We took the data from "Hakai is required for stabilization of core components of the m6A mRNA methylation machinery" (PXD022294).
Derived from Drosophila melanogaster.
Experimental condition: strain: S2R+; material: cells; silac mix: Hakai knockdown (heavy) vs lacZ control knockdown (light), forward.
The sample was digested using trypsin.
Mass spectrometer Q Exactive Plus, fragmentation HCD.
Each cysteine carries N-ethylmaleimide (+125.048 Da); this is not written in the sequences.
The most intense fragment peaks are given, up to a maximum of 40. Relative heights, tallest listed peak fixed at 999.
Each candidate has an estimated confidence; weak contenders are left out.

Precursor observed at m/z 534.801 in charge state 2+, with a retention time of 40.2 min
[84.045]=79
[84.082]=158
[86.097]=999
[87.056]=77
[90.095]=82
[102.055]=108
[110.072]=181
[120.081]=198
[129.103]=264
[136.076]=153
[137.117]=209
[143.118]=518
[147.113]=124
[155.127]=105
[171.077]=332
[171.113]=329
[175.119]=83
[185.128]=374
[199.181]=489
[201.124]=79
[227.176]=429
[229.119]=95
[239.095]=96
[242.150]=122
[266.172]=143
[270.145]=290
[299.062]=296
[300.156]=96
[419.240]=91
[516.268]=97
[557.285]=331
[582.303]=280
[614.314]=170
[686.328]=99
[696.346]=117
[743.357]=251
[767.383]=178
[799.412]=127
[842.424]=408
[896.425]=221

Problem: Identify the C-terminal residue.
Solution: The residue is arginine (R).

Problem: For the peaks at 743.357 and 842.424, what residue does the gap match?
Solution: The separation is 99.067, consistent with valine (V) at residue mass 99.068.

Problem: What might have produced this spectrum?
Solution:
  ILVETAQER(+10) (prob. 0.99)

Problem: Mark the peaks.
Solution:
  86.097 imm. L/I
  199.181 a2
  227.176 b2
  842.424 y7
  185.128 y1
  743.357 y6
  614.314 y5
  102.055 imm. E
  84.045 imm. E-H2O

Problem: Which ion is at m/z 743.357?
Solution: The ion y6 accounts for m/z 743.357: the last 6 residues (ETAQER), charge 1+.

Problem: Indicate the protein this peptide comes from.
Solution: Presenilin homolog (Psn, O02194), residues 292 to 300.

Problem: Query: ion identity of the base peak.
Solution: The peak at m/z 86.097 is assigned to imm. L/I, which represents the immonium ion of leucine or isoleucine.

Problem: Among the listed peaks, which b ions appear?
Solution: b2.